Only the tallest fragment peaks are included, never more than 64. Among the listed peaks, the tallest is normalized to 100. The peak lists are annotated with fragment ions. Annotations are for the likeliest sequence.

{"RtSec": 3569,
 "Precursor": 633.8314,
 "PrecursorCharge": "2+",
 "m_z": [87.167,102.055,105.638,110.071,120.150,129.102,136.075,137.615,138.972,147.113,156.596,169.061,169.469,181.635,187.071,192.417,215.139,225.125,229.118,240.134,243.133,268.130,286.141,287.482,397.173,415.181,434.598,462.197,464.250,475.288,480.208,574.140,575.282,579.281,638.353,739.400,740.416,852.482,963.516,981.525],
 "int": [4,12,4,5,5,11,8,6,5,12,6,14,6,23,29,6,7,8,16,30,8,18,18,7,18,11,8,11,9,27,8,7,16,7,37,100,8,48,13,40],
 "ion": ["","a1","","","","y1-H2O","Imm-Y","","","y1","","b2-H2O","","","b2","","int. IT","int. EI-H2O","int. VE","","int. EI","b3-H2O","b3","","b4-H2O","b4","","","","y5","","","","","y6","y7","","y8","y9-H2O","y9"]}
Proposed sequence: EGVEITYGSAIK
Chance of being right: 0.99
Lower-ranked matches: nothing close
PTMs: none
Calculated monoisotopic mass: 1265.6503 Da
Stretches of unproven order: E1-G2, G8-I11

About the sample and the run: Taxon: Arabidopsis thaliana. The protease here was trypsin. Run on Orbitrap Fusion, fragmented with HCD.